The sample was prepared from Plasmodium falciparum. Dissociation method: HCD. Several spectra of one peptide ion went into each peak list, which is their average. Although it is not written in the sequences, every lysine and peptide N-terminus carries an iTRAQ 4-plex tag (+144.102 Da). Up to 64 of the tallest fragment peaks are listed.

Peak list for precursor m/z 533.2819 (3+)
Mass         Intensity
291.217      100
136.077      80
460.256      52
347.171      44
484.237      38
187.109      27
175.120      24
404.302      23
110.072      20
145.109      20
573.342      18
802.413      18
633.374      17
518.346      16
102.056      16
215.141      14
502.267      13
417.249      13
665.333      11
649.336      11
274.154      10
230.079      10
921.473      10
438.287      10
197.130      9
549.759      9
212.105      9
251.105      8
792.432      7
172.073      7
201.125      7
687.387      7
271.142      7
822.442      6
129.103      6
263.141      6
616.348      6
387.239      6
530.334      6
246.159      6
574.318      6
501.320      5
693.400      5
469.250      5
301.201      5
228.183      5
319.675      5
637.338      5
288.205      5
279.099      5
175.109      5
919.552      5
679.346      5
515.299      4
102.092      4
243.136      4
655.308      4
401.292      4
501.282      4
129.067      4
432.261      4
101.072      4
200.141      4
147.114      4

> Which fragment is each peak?
291.217,y1
404.302,y2
518.346,y3
633.374,y4
347.171,b2
460.256,b3
573.342,b4
687.387,b5
802.413,b6
501.320,y3-NH3
616.348,y4-NH3
432.261,a3
230.079,internal ND
251.105,internal DY-CO
279.099,internal DY
136.077,imm(Y)
145.109,whole tag

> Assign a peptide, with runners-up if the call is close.
SDIINDYDNIK (prob. 99%)

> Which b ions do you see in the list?
b2, b3, b4, b5 and b6.

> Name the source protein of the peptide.
GRIP and coiled-coil domain-containing protein (PF3D7_0305200, O97237), residues 233 to 243.

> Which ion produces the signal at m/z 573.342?
Peak at m/z 573.342, assigned b4: the first 4 residues (SDII), charge 1+.